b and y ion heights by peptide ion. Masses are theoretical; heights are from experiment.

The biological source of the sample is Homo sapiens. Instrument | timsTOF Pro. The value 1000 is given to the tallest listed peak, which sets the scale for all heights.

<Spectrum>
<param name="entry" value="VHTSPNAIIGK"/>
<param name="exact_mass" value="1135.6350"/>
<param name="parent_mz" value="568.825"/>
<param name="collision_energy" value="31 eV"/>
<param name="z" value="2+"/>
<m_z>237.135 430.302 501.340 707.347 712.435 799.467 820.431 900.515</m_z>
<relInt>1000 580 660 347 233 140 640 440</relInt>
<assignment>"b2" "y4" "y5" "b7" "y7" "y8" "b8" "y9"</assignment>
</Spectrum>

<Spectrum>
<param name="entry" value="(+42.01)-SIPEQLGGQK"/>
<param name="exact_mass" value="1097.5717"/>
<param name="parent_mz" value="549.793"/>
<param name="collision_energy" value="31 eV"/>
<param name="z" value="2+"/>
<m_z>597.288 630.357 759.400 824.415 952.473 969.536</m_z>
<relInt>1000 924 802 962 434 377</relInt>
<assignment>"b5" "y6" "y7" "b8" "b9" "y9"</assignment>
</Spectrum>

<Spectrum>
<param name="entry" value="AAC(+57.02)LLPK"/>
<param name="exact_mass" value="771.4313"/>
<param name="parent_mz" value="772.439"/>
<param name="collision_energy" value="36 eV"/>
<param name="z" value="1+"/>
<m_z>244.166 303.112 357.250 416.196 529.280 630.364</m_z>
<relInt>1000 688 734 633 688 569</relInt>
<assignment>"y2" "b3" "y3" "b4" "b5" "y5"</assignment>
</Spectrum>

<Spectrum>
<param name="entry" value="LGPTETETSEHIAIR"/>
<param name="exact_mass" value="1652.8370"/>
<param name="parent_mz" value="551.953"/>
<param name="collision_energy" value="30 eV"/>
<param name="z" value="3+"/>
<m_z>359.240 369.213 472.324 528.278 578.801 609.383 643.323 693.847 738.426 770.884 825.458 926.505 1055.548 1156.596 1182.527 1285.638</m_z>
<relInt>637 307 509 538 1000 538 325 778 260 467 453 684 302 627 260 127</relInt>
<assignment>"y3" "b4" "y4" "y9^2" "y10^2" "y5" "y11^2" "y12^2" "y6" "y14^2" "y7" "y8" "y9" "y10" "b11" "y11"</assignment>
</Spectrum>

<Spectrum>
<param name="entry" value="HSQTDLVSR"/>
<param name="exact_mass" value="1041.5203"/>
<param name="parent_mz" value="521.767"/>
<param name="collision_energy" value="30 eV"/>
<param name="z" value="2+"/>
<m_z>225.098 474.303 589.330 682.315 690.378 818.437 905.469</m_z>
<relInt>182 591 710 189 490 761 1000</relInt>
<assignment>"b2" "y4" "y5" "b6" "y6" "y7" "y8"</assignment>
</Spectrum>

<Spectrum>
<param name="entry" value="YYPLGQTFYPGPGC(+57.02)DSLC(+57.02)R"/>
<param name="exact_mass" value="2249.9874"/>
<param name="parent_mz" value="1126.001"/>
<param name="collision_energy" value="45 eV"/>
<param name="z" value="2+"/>
<m_z>424.187 448.234 535.266 537.271 650.293 722.351 810.323 867.345 964.398 970.467 1021.419 1118.472 1133.530 1230.583 1281.535 1428.604</m_z>
<relInt>180 500 292 124 466 247 449 579 309 399 449 702 1000 343 298 360</relInt>
<assignment>"b3" "y3" "y4" "b4" "y5" "b6" "y6" "y7" "y8" "b8" "y9" "y10" "b9" "b10" "y11" "y12"</assignment>
</Spectrum>

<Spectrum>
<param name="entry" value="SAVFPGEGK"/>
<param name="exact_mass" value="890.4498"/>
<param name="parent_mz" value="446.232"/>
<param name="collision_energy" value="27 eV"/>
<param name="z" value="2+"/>
<m_z>333.177 390.198 487.251 634.320 733.388</m_z>
<relInt>435 696 652 1000 551</relInt>
<assignment>"y3" "y4" "y5" "y6" "y7"</assignment>
</Spectrum>

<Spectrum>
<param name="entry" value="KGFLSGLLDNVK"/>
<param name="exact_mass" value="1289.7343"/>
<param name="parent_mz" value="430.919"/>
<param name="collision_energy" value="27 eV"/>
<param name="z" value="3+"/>
<m_z>246.181 360.224 446.276 475.251 588.335 590.330 701.419 703.414 758.441 845.473</m_z>
<relInt>1000 703 602 555 734 867 297 219 906 500</relInt>
<assignment>"y2" "y3" "b4" "y4" "y5" "b6" "y6" "b7" "y7" "y8"</assignment>
</Spectrum>

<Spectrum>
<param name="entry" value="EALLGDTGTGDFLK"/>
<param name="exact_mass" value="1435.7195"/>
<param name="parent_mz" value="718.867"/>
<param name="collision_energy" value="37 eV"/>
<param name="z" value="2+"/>
<m_z>201.087 314.171 407.265 579.314 680.361 737.383 838.430 953.457 1010.479 1123.563</m_z>
<relInt>1000 894 837 575 426 738 745 369 411 192</relInt>
<assignment>"b2" "b3" "y3" "y5" "y6" "y7" "y8" "y9" "y10" "y11"</assignment>
</Spectrum>

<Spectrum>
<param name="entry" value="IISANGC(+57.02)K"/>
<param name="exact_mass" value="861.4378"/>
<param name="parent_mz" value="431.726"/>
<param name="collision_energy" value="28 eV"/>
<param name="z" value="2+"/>
<m_z>227.175 307.143 364.165 478.208 549.245 636.277 749.361</m_z>
<relInt>473 606 386 432 208 1000 195</relInt>
<assignment>"b2" "y2" "y3" "y4" "y5" "y6" "y7"</assignment>
</Spectrum>

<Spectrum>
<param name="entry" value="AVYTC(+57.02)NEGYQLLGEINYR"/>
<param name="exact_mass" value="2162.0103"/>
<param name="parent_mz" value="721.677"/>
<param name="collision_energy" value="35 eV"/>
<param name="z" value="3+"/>
<m_z>334.176 435.224 452.225 565.309 694.352 709.297 751.373 838.340 864.457 895.361 977.541 1058.425 1105.600 1186.483 1299.567</m_z>
<relInt>500 409 611 677 414 283 944 414 429 1000 242 344 192 131 354</relInt>
<assignment>"b3" "b4" "y3" "y4" "y5" "b6" "y6" "b7" "y7" "b8" "y8" "b9" "y9" "b10" "b11"</assignment>
</Spectrum>

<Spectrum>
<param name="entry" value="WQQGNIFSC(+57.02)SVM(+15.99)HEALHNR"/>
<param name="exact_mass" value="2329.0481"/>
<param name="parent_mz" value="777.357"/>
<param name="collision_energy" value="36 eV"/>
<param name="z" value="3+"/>
<m_z>315.145 426.221 610.342 614.268 728.825 739.385 802.359 858.901 876.443 915.922 944.433 1008.462 1023.479 1307.584</m_z>
<relInt>711 533 1000 471 386 354 285 423 447 508 366 402 37 248</relInt>
<assignment>"b2" "y3" "y5" "b5" "y12^2" "y6" "y13^2" "y14^2" "y7" "y15^2" "y16^2" "y17^2" "y8" "b11"</assignment>
</Spectrum>

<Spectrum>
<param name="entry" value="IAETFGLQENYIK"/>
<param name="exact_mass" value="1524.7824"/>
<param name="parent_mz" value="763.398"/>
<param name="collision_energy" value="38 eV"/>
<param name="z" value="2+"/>
<m_z>314.171 562.287 619.309 666.346 732.393 794.404 907.488 964.510 1111.578 1212.626 1341.668</m_z>
<relInt>343 1000 444 704 213 704 59 320 574 308 172</relInt>
<assignment>"b3" "b5" "b6" "y5" "b7" "y6" "y7" "y8" "y9" "y10" "y11"</assignment>
</Spectrum>